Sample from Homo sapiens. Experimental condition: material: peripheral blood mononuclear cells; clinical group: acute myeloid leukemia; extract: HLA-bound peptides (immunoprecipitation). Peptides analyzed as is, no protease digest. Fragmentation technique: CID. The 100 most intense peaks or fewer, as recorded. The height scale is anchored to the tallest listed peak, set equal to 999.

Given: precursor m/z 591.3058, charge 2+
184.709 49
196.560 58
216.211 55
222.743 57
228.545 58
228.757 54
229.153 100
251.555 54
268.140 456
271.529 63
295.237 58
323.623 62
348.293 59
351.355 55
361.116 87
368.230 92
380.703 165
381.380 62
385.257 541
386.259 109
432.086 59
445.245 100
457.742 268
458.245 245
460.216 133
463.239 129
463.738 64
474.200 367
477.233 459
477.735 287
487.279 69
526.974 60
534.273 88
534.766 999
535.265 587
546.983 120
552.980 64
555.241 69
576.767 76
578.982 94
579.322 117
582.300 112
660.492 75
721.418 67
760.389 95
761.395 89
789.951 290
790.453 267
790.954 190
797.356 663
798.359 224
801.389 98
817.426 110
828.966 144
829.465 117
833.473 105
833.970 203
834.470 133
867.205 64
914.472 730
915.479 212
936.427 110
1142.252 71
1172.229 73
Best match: [-17.0265]-QRPGPYDRPI
Match confidence: firm
Mods: cyclisation to pyroglutamate on the N-terminus
Molecular formula: C53H80N16O15
Monoisotopic mass: 1180.5989 Da
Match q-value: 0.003
Protein: Heterogeneous nuclear ribonucleoprotein H3 (HNRNPH3, P31942)
Location: 109-118
Species: Homo sapiens
Order taken from the database: Q1-R2, P5-D7, P9-I10
Fragment annotation: 229.153 = y(2); 268.140 = b(2); 368.230 = y(3)-17; 380.703 = y(6)^2; 385.257 = y(3); 386.259 = y(3) M+1; 457.742 = y(8)^2; 458.245 = y(8)^2 M+1; 477.233 = b(8)^2; 477.735 = b(8)^2 M+1; 582.300 = p-18^2; 760.389 = y(6); 761.395 = y(6) M+1; 797.356 = b(7); 798.359 = b(7) M+1; 817.426 = y(7); 914.472 = y(8); 915.479 = y(8) M+1; 936.427 = b(8)-17